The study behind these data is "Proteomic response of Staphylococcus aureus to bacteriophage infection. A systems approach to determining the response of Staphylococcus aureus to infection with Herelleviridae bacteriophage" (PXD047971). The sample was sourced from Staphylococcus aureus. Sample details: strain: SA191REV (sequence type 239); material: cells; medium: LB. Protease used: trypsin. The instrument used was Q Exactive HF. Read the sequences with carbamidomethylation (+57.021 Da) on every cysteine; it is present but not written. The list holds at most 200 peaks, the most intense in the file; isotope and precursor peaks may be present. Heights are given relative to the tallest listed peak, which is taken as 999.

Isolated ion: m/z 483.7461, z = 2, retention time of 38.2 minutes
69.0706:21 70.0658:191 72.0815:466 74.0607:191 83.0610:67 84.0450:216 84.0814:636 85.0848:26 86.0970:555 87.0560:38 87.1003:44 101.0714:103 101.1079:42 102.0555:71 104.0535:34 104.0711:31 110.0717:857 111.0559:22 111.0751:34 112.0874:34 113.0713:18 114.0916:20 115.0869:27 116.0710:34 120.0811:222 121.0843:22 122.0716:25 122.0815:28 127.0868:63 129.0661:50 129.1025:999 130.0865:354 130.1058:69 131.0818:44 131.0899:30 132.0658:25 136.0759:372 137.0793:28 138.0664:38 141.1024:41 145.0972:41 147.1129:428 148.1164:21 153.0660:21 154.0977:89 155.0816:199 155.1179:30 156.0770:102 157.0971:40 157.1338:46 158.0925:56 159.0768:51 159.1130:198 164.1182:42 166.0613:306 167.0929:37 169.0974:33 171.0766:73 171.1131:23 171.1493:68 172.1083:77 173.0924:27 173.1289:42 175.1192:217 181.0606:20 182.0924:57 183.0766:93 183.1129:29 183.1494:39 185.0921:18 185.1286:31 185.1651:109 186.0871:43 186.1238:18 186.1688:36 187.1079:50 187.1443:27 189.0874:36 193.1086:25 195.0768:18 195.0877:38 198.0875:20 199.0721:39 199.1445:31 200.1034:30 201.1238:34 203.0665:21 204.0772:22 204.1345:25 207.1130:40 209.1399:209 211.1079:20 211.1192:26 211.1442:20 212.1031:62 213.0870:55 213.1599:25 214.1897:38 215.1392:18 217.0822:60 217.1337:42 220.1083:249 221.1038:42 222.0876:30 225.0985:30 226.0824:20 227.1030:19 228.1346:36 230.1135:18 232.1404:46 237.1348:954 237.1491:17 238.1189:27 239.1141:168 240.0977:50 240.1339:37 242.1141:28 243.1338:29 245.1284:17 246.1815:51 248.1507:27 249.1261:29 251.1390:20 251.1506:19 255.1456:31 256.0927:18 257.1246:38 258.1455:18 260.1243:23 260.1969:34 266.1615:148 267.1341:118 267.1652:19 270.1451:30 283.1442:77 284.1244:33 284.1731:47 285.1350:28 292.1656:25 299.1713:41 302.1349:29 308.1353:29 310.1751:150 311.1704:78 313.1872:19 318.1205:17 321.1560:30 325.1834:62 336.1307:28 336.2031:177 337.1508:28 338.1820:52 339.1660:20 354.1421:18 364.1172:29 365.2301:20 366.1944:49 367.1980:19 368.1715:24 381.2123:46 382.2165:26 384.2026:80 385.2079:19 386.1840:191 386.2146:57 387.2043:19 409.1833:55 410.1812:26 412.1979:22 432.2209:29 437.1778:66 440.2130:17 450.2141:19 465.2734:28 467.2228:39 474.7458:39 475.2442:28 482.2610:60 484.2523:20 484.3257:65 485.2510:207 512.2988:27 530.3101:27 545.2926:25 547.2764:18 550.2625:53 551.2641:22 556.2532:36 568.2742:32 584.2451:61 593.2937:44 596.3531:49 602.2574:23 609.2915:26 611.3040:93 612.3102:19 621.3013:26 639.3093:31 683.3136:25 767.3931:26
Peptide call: QAGVETAYK [99%]
PTMs: none
Precursor mass error: -4.3 ppm
Bond coverage: 6 of 8
Source protein: Uncharacterized protein SAV1226 (SAV1226, Q99UP2)
Protein positions: 114-122
Species: Staphylococcus aureus
Measured neutral mass: 965.478 Da
Termini: one end was not made by the enzyme
Order not shown by the fragments: Q1-A2, E5-T6
Labelled peaks:
* 72.08 = Imm-V
* 74.06 = Imm-T
* 84.05 = Imm-E-H2O
* 84.08 = Imm-K-NH3
* 85.08 = Imm-K-NH3 iso1
* 101.07 = a1
* 101.11 = Imm-K
* 102.06 = Imm-E
* 129.10 = y1-H2O
* 130.09 = y1-NH3
* 130.11 = y1-H2O iso1
* 131.09 = y1-NH3 iso1
* 136.08 = Imm-Y
* 137.08 = Imm-Y iso1
* 147.11 = y1
* 148.12 = y1 iso1
* 172.11 = a2
* 182.09 = b2-H2O
* 183.08 = b2-NH3
* 200.10 = b2
* 228.13 = int(AGV)
* 239.11 = b3-H2O
* 240.10 = b3-NH3
* 257.12 = b3
* 284.12 = int(ETA-H2O)
* 292.17 = y2-H2O
* 302.13 = int(ETA)
* 310.18 = y2
* 338.18 = b4-H2O
* 339.17 = b4-NH3
* 381.21 = y3
* 382.22 = y3 iso1
* 384.20 = y7(2+)
* 467.22 = b5-H2O
* 474.75 = p-H2O(2+)
* 475.24 = p-H2O(2+) iso1
* 568.27 = b6-H2O
* 593.29 = y5-H2O
* 611.30 = y5
* 612.31 = y5 iso1
* 639.31 = b7-H2O
* 767.39 = y7